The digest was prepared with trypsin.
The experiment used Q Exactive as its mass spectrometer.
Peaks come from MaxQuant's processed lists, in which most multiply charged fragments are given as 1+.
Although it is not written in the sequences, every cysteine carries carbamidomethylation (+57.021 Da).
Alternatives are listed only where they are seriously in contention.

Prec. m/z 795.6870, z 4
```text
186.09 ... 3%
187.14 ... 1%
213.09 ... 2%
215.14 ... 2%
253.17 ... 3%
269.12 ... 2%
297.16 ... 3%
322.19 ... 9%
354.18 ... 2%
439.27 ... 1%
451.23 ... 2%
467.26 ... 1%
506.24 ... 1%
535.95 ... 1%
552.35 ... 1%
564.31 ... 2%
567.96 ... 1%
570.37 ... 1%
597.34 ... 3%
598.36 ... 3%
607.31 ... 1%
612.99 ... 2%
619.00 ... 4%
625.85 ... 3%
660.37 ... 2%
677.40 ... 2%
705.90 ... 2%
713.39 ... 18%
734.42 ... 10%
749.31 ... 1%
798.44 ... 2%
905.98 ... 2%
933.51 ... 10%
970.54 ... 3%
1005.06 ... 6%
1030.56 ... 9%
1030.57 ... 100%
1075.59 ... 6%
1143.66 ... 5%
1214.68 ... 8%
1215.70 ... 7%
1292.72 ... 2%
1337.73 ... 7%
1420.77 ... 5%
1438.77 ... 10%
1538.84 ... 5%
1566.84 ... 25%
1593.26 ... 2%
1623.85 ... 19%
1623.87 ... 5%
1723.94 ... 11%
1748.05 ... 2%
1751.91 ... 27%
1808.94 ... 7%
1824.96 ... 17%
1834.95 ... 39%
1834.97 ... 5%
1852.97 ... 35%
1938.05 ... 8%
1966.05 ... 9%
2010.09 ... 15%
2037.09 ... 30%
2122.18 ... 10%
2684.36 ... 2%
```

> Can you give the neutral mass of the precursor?
3178.719 Da. Working: subtract the proton mass 1.00728 from the m/z, then multiply by 4.

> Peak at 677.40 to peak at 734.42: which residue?
The residue matching the gap of 57.02 is glycine (G), residue mass 57.02.

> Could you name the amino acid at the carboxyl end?
Arginine, symbol R.

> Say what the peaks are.
  322.19 y2
  451.23 y3
  564.31 y4
  677.40 y5
  734.42 y6
  933.51 y8
  467.26 y8²⁺
  1030.57 y9
  1143.66 y10
  1214.68 y11
  598.36 b5
  713.39 b6
  597.34 b11²⁺
  625.85 b12²⁺
  1337.73 b13
  1438.77 b14
  1566.84 b15
  1623.85 b16
  1751.91 b17
  1852.97 b18
  1966.05 b19
  2037.09 b20
  1075.59 b21²⁺
  660.37 y5-NH3
  705.90 y13-H2O²⁺
  798.44 y15-H2O²⁺
  1723.94 y16-H2O
  253.17 b2-NH3
  1420.77 b14-H2O
  1834.95 b18-H2O
  570.37 a5
  1538.84 a15
  1824.96 a18
  1938.05 a19
  186.09 internal-QG
  187.14 internal-TI-CO
  215.14 internal-TI
  297.16 internal-PAQ
  354.18 internal-PAQG

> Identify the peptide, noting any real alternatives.
IRQTVN[+0.9840]RGPGLGSTQGQTIALPAQGLIEFR (0.95)

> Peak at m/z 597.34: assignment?
m/z 597.34 represents b11²⁺, namely the first 11 residues (IRQTVNRGPGL), charge 2+.

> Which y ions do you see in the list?
y2, y3, y4, y5, y6, y8, y9, y10 and y11.